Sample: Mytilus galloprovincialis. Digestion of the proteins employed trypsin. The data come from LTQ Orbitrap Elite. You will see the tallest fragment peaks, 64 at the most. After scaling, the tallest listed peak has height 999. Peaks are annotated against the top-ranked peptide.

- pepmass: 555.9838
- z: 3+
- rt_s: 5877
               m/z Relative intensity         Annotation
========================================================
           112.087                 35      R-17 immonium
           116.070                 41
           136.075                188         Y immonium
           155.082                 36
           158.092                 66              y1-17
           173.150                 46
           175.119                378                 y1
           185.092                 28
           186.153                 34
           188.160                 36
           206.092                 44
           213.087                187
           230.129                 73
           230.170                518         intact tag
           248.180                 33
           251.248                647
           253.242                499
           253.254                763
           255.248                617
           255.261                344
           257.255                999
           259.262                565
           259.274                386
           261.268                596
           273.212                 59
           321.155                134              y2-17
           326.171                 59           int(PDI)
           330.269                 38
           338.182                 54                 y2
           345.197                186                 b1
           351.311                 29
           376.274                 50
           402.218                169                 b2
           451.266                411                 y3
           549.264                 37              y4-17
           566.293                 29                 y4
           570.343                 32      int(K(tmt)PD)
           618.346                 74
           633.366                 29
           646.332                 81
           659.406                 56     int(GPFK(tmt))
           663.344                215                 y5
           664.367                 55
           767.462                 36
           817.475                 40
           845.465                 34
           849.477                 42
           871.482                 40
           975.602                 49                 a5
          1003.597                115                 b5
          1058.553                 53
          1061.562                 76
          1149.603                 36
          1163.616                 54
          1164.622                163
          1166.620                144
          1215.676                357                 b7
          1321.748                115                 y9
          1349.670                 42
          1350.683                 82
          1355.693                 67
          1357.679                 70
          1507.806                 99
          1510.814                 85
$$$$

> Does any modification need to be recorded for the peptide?
Yes, record a TMT 6/10/11-plex tag on the N-terminus and a TMT 6/10/11-plex tag on K5.

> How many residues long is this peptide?
Length: 10 residues.

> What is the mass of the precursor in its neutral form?
1664.930 Da, calculated as (m/z − 1.00728) × 3.

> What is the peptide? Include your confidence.
(tmt)-DGPFK(tmt)PDIYR
How sure: 99%